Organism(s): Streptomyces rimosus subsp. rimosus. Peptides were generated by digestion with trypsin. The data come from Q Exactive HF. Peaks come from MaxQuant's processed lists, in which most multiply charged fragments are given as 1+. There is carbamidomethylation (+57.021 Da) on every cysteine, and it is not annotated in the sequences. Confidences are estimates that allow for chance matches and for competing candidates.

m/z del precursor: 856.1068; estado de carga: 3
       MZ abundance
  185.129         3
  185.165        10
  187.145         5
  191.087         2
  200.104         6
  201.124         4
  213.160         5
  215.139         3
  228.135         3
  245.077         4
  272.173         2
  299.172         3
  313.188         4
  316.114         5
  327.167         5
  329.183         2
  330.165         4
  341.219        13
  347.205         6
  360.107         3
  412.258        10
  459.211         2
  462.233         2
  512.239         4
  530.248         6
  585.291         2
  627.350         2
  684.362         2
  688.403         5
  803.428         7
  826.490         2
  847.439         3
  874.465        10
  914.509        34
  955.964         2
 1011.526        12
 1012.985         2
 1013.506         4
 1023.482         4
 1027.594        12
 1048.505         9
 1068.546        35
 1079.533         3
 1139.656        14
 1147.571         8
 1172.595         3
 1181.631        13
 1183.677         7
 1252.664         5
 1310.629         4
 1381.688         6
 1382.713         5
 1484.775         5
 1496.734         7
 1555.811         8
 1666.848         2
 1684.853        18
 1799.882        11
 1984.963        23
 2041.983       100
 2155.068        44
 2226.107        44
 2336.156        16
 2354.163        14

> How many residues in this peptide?
Its length is 24 residues.

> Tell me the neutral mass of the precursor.
A neutral mass of 2565.299 Da follows from (m/z − 1.00728) × 3.

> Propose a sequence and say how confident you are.
- LVQALGGQDEATEDIAESTPIRPR (99%)

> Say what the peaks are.
  272.173 y2
  826.490 y7
  1139.656 y10
  1484.775 y13
  1555.811 y14
  1684.853 y15
  1799.882 y16
  1984.963 y18
  2041.983 y19
  2155.068 y20
  2226.107 y21
  2354.163 y22
  213.160 b2
  341.219 b3
  412.258 b4
  1666.848 y15-H2O
  955.964 y17-NH3++
  1012.985 y19-NH3++
  2336.156 y22-H2O
  185.165 a2
  185.129 int(AL)
  200.104 int(QA)
  228.135 int(VQ)
  245.077 int(DE)
  299.172 int(VQA)
  313.188 int(QAL)
  316.114 int(DEA)
  459.211 int(TEDI)